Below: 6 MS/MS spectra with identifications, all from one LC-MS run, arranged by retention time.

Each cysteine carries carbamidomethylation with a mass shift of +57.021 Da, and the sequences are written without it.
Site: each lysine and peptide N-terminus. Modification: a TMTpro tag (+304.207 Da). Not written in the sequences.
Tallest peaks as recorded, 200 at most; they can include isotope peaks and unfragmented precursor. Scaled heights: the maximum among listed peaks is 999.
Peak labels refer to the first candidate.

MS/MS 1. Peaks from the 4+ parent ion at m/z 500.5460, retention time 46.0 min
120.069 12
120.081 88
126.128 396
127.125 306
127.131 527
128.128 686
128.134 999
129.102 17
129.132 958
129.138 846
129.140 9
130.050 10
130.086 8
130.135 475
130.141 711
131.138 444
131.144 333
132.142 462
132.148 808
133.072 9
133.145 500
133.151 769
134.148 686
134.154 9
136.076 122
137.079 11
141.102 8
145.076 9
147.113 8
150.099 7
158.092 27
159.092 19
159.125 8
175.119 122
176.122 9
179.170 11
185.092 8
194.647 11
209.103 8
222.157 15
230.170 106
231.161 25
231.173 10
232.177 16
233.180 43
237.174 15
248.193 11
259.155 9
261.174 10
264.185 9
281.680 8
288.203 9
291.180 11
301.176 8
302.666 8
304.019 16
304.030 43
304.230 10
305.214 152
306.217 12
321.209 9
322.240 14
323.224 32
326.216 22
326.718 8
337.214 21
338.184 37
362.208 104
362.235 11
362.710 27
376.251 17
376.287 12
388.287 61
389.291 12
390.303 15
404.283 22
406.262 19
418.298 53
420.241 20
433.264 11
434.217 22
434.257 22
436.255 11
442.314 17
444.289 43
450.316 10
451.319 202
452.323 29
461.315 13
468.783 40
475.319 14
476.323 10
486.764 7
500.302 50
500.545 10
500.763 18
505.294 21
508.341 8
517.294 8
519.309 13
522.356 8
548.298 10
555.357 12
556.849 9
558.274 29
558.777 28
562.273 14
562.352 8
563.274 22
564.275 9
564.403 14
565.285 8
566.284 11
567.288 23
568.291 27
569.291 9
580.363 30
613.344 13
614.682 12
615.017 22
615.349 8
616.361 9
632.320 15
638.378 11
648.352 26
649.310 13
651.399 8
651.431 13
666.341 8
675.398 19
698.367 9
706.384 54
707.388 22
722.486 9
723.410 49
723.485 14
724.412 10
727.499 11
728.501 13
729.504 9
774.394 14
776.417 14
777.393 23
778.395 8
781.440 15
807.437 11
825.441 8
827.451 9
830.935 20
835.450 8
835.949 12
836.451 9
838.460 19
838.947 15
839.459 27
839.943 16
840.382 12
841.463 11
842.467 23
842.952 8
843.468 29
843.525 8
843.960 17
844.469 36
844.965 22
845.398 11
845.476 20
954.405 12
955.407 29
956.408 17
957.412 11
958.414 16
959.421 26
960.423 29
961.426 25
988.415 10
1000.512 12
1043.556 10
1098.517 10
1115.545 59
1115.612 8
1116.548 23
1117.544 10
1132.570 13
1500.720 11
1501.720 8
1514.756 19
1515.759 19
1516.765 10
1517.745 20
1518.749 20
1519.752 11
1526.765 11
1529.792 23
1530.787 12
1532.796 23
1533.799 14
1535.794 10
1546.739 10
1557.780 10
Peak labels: 451.319: y1, 442.314: y2++, 556.849: y4++, 638.378: y5++, 461.315: b1, 231.161: b1++, 723.410: b3, 362.208: b3++, 1000.512: b5, 1115.545: b6, 558.274: b6++, 706.384: b3-NH3, 1098.517: b6-NH3, 825.441: int YNDK, 120.081: Imm-F, 136.076: Imm-Y, 305.214: tag ion, 126.128: reporter, 127.125: reporter, 127.131: reporter, 128.128: reporter, 128.134: reporter, 129.132: reporter, 129.138: reporter, 129.140: reporter, 130.135: reporter, 130.141: reporter, 131.138: reporter, 131.144: reporter, 132.142: reporter, 132.148: reporter, 133.145: reporter, 133.151: reporter, 134.148: reporter, 134.154: reporter, 137.079: Imm-Y M+1, 306.217: tag ion M+1, 362.710: b3++ M+1, 452.323: y1 M+1, 558.777: b6++ M+1, 707.388: b3-NH3 M+1, 724.412: b3 M+1, 1116.548: b6 M+1, 1117.544: b6 M+2
Candidate: RFDYNDKK at M+1 (confidence 0.95)
PTMs: only the fixed ones | Bond coverage: 6 of 7 | Neutral mass: 1998.155 Da (M+1 peak)

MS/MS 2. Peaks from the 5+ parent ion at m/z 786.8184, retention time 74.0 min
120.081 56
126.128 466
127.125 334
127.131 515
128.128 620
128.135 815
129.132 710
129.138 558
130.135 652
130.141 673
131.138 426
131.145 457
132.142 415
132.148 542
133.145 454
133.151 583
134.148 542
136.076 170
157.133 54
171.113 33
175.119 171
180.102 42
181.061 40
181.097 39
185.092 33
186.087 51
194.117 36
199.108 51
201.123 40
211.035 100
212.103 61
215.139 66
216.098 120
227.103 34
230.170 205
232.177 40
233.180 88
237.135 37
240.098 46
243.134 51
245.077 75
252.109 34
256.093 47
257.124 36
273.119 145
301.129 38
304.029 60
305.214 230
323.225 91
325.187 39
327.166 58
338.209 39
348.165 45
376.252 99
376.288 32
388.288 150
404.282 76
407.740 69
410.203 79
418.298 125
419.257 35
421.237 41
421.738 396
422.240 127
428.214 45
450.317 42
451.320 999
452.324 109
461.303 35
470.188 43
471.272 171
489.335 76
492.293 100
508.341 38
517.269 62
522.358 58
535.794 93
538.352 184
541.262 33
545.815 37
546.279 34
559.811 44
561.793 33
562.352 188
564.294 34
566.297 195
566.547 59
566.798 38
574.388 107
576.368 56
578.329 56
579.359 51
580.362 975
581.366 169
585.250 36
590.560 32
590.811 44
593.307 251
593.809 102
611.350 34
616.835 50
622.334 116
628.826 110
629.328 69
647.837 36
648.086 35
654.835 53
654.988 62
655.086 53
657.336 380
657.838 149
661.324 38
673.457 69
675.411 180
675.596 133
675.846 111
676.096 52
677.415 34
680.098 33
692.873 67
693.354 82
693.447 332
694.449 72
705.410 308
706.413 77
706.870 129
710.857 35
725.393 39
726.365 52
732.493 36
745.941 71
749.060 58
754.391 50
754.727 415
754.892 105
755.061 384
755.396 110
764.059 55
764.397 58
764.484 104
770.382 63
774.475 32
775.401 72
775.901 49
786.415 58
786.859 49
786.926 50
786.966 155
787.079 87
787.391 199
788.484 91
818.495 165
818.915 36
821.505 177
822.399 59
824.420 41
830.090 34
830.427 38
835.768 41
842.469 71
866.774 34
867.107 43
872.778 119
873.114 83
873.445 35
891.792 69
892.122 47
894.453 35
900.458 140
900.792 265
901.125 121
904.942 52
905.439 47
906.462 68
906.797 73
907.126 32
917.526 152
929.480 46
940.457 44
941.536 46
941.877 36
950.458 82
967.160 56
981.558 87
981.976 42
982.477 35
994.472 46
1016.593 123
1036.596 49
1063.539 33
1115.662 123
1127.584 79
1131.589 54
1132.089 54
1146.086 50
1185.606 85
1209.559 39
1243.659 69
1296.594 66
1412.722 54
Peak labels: 451.320: y1, 580.362: y2, 693.447: y3, 764.484: y4, 821.505: y5, 1036.596: y7, 376.252: b1, 489.335: b2, 576.368: b3, 705.410: b4, 842.469: b5, 421.738: b5++, 941.536: b6, 471.272: b6++, 535.794: b7++, 1185.606: b8, 593.307: b8++, 628.826: b9++, 657.336: b10++, 1412.722: b11, 706.870: b11++, 775.401: b12++, 517.269: b12+++, 818.915: b13++, 546.279: b13+++, 904.942: b15++, 940.457: b16++, 562.352: y2-H2O, 981.976: b17-H2O++, 677.415: a4, 171.113: int PT-CO, 181.097: int PT-H2O, 186.087: int QG, 199.108: int PT, 201.123: int IS, 215.139: int TL, 216.098: int SQ, 237.135: int HV, 243.134: int IE, 245.077: int ED, 257.124: int QGA, 273.119: int SQG, 327.166: int PTQ, 428.214: int PTQT, 305.214: tag ion, 126.128: reporter, 127.125: reporter, 127.131: reporter, 128.128: reporter, 128.135: reporter, 129.132: reporter, 129.138: reporter, 130.135: reporter, 130.141: reporter, 131.138: reporter, 131.145: reporter, 132.142: reporter, 132.148: reporter, 133.145: reporter, 133.151: reporter, 134.148: reporter, 422.240: b5++ M+1, 452.324: y1 M+1, 581.366: y2 M+1, 593.809: b8++ M+1, 629.328: b9++ M+1, 657.838: b10++ M+1, 694.449: y3 M+1, 706.413: b4 M+1, 775.901: b12++ M+1, 905.439: b15++ M+1, 982.477: b17-H2O++ M+1
Candidate: AISEHVEDAGVHSGDATLM(ox)LPTQTISQGAIEK (confidence 0.90)
PTMs: oxidation on M19 | Bond coverage: 21 of 31 | Neutral mass: 3929.056 Da | Termini: one end was not made by the enzyme

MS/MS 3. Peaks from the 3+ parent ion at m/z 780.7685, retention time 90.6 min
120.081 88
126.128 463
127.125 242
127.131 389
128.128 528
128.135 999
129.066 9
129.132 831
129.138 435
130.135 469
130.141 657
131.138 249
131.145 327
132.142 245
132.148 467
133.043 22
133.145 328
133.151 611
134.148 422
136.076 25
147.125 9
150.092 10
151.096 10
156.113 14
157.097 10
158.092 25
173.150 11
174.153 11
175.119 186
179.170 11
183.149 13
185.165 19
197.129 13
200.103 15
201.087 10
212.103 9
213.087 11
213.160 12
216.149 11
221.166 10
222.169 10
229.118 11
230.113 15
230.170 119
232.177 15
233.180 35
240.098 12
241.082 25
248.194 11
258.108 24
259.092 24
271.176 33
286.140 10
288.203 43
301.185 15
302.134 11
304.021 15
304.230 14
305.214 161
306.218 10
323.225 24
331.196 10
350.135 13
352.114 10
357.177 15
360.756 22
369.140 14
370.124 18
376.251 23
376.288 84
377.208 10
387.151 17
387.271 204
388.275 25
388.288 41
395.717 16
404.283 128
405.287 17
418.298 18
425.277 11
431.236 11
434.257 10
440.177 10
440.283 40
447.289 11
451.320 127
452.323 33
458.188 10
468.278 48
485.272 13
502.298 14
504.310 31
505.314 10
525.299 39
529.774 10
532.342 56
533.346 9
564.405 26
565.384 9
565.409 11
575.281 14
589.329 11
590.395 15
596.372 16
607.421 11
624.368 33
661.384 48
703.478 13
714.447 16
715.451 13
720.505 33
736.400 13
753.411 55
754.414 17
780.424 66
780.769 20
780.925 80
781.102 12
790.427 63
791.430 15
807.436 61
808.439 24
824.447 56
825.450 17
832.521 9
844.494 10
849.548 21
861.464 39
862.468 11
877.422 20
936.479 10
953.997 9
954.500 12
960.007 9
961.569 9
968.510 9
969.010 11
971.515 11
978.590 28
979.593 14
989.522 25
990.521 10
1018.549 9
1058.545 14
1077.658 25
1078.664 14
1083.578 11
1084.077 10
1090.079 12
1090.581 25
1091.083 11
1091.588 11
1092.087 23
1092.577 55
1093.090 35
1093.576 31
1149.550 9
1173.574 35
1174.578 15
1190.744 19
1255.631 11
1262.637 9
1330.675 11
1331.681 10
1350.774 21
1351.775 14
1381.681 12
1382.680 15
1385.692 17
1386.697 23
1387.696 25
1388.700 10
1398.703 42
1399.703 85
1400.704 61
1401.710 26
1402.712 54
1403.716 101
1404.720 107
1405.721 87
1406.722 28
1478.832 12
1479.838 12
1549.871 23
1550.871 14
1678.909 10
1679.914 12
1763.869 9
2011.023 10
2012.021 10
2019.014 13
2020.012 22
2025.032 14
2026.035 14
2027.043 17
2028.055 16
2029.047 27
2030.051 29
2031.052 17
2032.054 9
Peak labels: 451.320: y1, 607.421: y2, 720.505: y3, 360.756: y3++, 849.548: y4, 425.277: y4++, 978.590: y5, 1077.658: y6, 1190.744: y7, 1350.774: y8, 1478.832: y9, 1549.871: y10, 1678.909: y11, 968.510: y13++, 404.283: b1, 532.342: b2, 661.384: b3, 790.427: b4, 861.464: b5, 989.522: b6, 1149.550: b7, 1262.637: b8, 590.395: y2-NH3, 703.478: y3-NH3, 832.521: y4-NH3, 961.569: y5-NH3, 971.515: b6-H2O, 936.479: b13-NH3++, 376.288: a1, 369.140: int QEE-H2O, 387.151: int QEE, 458.188: int QEEA, 133.043: Imm-C(cam), 305.214: tag ion, 126.128: reporter, 127.125: reporter, 127.131: reporter, 128.128: reporter, 128.135: reporter, 129.132: reporter, 129.138: reporter, 130.135: reporter, 130.141: reporter, 131.138: reporter, 131.145: reporter, 132.142: reporter, 132.148: reporter, 133.145: reporter, 133.151: reporter, 134.148: reporter, 306.218: tag ion M+1, 405.287: b1 M+1, 452.323: y1 M+1, 533.346: b2 M+1, 791.430: b4 M+1, 862.468: b5 M+1, 969.010: y13++ M+1, 979.593: y5 M+1, 990.521: b6 M+1, 1078.664: y6 M+1, 1351.775: y8 M+1, 1479.838: y9 M+1, 1550.871: y10 M+1, 1679.914: y11 M+1
Candidate: VQEEAQCLVEELRK at M+1 (confidence 0.99)
PTMs: only the fixed ones | Bond coverage: 13 of 13 | Neutral mass: 2339.284 Da (M+1 peak)

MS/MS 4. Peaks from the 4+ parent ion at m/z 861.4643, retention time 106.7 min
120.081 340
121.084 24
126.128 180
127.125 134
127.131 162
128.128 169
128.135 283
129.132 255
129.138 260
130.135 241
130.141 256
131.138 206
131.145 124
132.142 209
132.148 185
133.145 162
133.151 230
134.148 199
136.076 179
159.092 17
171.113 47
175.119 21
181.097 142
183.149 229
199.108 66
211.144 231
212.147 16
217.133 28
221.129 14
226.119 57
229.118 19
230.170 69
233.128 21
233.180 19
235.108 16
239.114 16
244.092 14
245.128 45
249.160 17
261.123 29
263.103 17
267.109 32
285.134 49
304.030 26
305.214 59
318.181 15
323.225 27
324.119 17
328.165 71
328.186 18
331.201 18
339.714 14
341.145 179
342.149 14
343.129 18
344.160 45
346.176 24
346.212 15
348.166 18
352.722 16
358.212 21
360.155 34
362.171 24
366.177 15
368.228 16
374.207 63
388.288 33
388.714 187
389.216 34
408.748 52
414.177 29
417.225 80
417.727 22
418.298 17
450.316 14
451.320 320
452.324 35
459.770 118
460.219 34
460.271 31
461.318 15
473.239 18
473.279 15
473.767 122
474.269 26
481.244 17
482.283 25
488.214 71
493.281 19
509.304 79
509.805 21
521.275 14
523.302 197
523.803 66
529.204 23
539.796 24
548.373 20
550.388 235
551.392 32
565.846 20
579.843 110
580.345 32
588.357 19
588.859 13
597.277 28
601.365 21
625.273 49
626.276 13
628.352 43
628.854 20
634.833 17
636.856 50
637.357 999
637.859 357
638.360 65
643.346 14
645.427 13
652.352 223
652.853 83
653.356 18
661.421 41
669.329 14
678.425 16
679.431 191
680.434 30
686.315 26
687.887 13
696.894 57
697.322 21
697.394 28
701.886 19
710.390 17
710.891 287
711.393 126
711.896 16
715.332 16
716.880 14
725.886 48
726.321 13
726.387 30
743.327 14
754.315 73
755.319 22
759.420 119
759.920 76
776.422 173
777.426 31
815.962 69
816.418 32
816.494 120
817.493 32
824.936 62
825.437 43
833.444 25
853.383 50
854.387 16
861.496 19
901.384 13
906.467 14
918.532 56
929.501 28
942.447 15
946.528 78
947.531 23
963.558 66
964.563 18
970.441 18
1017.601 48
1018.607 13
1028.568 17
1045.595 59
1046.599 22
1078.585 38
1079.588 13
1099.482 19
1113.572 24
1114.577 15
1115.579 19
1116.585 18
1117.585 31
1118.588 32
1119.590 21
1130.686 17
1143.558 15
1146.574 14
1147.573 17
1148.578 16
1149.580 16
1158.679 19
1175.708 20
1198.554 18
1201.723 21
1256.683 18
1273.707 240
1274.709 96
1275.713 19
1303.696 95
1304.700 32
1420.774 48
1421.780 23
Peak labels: 451.320: y1, 550.388: y2, 679.431: y3, 816.494: y4, 408.748: y4++, 963.558: y5, 482.283: y5++, 1078.585: y6, 539.796: y6++, 1303.696: y8, 652.352: y8++, 725.886: y9++, 824.936: y11++, 906.467: y12++, 461.318: b1, 331.201: b3++, 776.422: b4, 388.714: b4++, 833.444: b5, 417.225: b5++, 946.528: b6, 473.767: b6++, 1045.595: b7, 523.302: b7++, 1158.679: b8, 579.843: b8++, 1273.707: b9, 637.357: b9++, 1420.774: b10, 710.891: b10++, 759.420: b11++, 815.962: b12++, 661.421: y3-H2O, 473.279: y5-H2O++, 643.346: y8-H2O++, 716.880: y9-H2O++, 816.418: b5-NH3, 929.501: b6-NH3, 1028.568: b7-NH3, 1256.683: b9-NH3, 628.352: b9-H2O++, 701.886: b10-H2O++, 918.532: a6, 1017.601: a7, 1130.686: a8, 171.113: int GI, 181.097: int PT-H2O, 183.149: int PL-CO, 199.108: int PT, 211.144: int PL, 217.133: int FP-CO, 226.119: int PQ, 229.118: int LD, 233.128: int YP-CO, 235.108: int DF-CO, 239.114: int HE-CO, 244.092: int QD, 245.128: int FP, 261.123: int YP, 263.103: int DF, 267.109: int HE, 285.134: int FH, 328.165: int PTF-H2O, 328.186: int VLD, 341.145: int PQD, 344.160: int YPT-H2O, 346.176: int PTF, 348.166: int HEV-H2O, 358.212: int FPL, 360.155: int DFP, 362.171: int YPT, 366.177: int HEV, 374.207: int PLY, 414.177: int FHE, 473.239: int LDFP, 488.214: int FPQD, 521.275: int FPLY, 529.204: int DFHE, 625.273: int PQDFH, 686.315: int PTFPQD, 754.315: int PQDFHE, 120.081: Imm-F, 136.076: Imm-Y, 305.214: tag ion, 126.128: reporter, 127.125: reporter, 127.131: reporter, 128.128: reporter, 128.135: reporter, 129.132: reporter, 129.138: reporter, 130.135: reporter, 130.141: reporter, 131.138: reporter, 131.145: reporter, 132.142: reporter, 132.148: reporter, 133.145: reporter, 133.151: reporter, 134.148: reporter, 121.084: Imm-F M+1, 212.147: int PL M+1, 342.149: int PQD M+1, 389.216: b4++ M+1, 417.727: b5++ M+1, 452.324: y1 M+1, 474.269: b6++ M+1, 523.803: b7++ M+1, 551.392: y2 M+1, 580.345: b8++ M+1, 626.276: int PQDFH M+1, 628.854: b9-H2O++ M+1, 637.859: b9++ M+1, 638.360: b9++ M+2, 652.853: y8++ M+1, 653.356: y8++ M+2, 680.434: y3 M+1, 711.393: b10++ M+1, 711.896: b10++ M+2, 726.387: y9++ M+1, 755.319: int PQDFHE M+1, 759.920: b11++ M+1, 777.426: b4 M+1, 817.493: y4 M+1, 825.437: y11++ M+1, 947.531: b6 M+1, 964.563: y5 M+1, 1018.607: a7 M+1, 1046.599: b7 M+1, 1079.588: y6 M+1, 1274.709: b9 M+1, 1275.713: b9 M+2, 1304.700: y8 M+1, 1421.780: b10 M+1
Candidate: RAEDGIVLDFPLYPTFPQDFHEVK at M+1 (confidence 0.99)
PTMs: only the fixed ones | Bond coverage: 20 of 23 | Neutral mass: 3441.828 Da (M+1 peak)

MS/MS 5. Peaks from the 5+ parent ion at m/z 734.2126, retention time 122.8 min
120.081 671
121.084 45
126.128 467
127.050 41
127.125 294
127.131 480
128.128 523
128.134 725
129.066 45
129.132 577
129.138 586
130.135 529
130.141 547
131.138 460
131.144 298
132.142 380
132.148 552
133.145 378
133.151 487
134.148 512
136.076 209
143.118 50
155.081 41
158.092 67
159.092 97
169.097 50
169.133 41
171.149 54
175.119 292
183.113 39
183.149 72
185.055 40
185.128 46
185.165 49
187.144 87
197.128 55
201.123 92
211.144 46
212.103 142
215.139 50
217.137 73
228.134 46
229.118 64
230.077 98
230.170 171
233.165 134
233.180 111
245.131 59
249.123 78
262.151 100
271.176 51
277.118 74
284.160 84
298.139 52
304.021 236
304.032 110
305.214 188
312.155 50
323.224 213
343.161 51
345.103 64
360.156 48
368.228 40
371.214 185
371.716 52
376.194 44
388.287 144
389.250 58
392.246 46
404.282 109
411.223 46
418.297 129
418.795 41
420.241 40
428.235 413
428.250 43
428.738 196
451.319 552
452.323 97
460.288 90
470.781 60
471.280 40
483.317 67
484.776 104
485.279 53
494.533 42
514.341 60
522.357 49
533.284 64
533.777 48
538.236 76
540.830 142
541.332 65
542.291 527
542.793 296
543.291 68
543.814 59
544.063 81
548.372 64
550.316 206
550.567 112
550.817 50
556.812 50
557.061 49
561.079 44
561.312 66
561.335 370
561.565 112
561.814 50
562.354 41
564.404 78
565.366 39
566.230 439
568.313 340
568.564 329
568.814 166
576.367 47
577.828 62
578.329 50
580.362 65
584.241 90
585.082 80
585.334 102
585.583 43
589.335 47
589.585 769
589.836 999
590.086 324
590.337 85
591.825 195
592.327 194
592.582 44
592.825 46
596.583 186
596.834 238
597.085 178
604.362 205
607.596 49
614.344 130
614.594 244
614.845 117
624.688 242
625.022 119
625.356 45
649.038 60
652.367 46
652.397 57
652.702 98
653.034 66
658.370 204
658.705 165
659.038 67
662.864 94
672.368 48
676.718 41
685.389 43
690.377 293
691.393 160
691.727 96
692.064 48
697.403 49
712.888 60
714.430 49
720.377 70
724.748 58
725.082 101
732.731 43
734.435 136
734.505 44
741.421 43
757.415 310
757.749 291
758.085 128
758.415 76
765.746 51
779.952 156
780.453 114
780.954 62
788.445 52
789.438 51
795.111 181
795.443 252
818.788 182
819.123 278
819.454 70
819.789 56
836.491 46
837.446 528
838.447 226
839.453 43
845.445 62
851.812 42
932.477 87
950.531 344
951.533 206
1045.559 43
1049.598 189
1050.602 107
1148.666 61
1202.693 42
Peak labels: 175.119: y1, 389.250: y3, 460.288: y4, 561.335: y5, 690.377: y6, 837.446: y7, 950.531: y8, 1049.598: y9, 1148.666: y10, 404.282: b1, 483.317: b3++, 540.830: b4++, 662.864: b6++, 720.377: b7++, 624.688: b8+++, 658.370: b9+++, 691.393: b10+++, 158.092: y1-NH3, 271.176: y2-NH3, 672.368: y6-H2O, 596.834: b5-NH3++, 120.081: Imm-F, 305.214: tag ion, 126.128: reporter, 127.125: reporter, 127.131: reporter, 128.128: reporter, 128.134: reporter, 129.132: reporter, 129.138: reporter, 130.135: reporter, 130.141: reporter, 131.138: reporter, 131.144: reporter, 132.142: reporter, 132.148: reporter, 133.145: reporter, 133.151: reporter, 134.148: reporter, 121.084: Imm-F M+1, 541.332: b4++ M+1, 625.022: b8+++ M+1, 625.356: b8+++ M+2, 658.705: b9+++ M+1, 659.038: b9+++ M+2, 691.727: b10+++ M+1, 692.064: b10+++ M+2, 838.447: y7 M+1, 839.453: y7 M+2, 951.533: y8 M+1, 1050.602: y9 M+1
Candidate: VKEDEDDKTVM(ox)DLAVVLFETATLR at M+1 (confidence 0.99)
PTMs: oxidation on M11 | Bond coverage: 17 of 23 | Neutral mass: 3666.027 Da (M+1 peak)

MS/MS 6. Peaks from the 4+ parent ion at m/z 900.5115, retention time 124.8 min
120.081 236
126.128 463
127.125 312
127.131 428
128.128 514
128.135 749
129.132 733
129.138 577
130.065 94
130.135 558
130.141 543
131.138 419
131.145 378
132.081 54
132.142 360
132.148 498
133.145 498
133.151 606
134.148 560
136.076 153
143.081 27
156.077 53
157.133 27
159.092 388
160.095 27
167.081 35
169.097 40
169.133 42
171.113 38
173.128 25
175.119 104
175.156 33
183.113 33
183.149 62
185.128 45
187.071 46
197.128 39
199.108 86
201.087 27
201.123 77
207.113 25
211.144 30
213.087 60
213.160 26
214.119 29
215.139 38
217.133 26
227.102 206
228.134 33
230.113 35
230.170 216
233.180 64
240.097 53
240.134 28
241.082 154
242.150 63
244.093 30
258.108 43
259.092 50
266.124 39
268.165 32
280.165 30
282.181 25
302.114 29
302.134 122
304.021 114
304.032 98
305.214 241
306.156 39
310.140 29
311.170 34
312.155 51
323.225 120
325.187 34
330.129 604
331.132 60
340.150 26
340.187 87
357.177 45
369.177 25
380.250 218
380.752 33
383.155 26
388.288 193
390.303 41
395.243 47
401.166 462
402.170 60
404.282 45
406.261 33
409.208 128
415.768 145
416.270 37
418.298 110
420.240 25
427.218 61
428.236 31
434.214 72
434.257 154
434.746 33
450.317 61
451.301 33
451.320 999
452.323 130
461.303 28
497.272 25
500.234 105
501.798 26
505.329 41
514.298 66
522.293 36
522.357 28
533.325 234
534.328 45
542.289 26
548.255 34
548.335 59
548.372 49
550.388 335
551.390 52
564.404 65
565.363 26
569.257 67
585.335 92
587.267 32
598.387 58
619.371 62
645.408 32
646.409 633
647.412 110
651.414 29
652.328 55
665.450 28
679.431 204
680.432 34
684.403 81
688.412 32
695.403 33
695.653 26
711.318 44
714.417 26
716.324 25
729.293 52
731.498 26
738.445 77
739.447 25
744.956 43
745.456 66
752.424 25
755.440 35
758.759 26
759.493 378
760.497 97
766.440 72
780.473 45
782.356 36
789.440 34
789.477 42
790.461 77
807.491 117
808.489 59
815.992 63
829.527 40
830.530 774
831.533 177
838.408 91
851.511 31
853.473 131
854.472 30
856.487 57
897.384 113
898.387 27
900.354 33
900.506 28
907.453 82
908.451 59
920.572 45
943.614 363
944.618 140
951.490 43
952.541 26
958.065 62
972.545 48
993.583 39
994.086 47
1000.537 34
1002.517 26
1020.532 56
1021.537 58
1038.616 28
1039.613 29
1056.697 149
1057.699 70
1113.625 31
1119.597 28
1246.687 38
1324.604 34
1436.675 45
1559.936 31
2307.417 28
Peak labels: 451.320: y1, 550.388: y2, 679.431: y3, 807.491: y4, 920.572: y5, 434.257: b1, 533.325: b2, 646.409: b3, 759.493: b4, 830.530: b5, 943.614: b6, 1056.697: b7, 1246.687: b20++, 789.477: y4-H2O, 790.461: y4-NH3, 395.243: y4-H2O++, 406.261: a1, 505.329: a2, 731.498: a4, 157.133: int LA-CO, 169.097: int PA, 173.128: int LS-CO, 183.113: int LS-H2O, 183.149: int LP-CO, 185.128: int LA, 187.071: int AD, 199.108: int PE-CO, 201.123: int LS, 211.144: int LP, 213.160: int VL, 227.102: int PE, 230.113: int QE-CO, 240.097: int QE-H2O, 242.150: int LQ, 258.108: int QE, 266.124: int HQ, 282.181: int IPA, 302.114: int DW, 306.156: int PAH, 340.187: int LPE, 357.177: int QEV, 427.218: int PELS, 434.214: int PAHQ, 548.255: int PAHQN, 711.318: int PAHQNY, 136.076: Imm-Y, 159.092: Imm-W, 305.214: tag ion, 126.128: reporter, 127.125: reporter, 127.131: reporter, 128.128: reporter, 128.135: reporter, 129.132: reporter, 129.138: reporter, 130.135: reporter, 130.141: reporter, 131.138: reporter, 131.145: reporter, 132.142: reporter, 132.148: reporter, 133.145: reporter, 133.151: reporter, 134.148: reporter, 160.095: Imm-W M+1, 452.323: y1 M+1, 534.328: b2 M+1, 551.390: y2 M+1, 647.412: b3 M+1, 680.432: y3 M+1, 760.497: b4 M+1, 808.489: y4 M+1, 831.533: b5 M+1, 944.618: b6 M+1, 1057.699: b7 M+1
Candidate: EVLLALLPELSIPAHQNYADWLQEVK at M+1 (confidence 0.98)
PTMs: only the fixed ones | Bond coverage: 13 of 25 | Neutral mass: 3598.017 Da (M+1 peak)

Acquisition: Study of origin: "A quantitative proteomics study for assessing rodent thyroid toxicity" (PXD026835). The analysed material came from Rattus norvegicus. The sample: strain: Wistar (RjHan:WI), male; material: liver; fraction: 2. Protein digestion was performed with trypsin. Spectra from Q Exactive HF, fragmentation method HCD.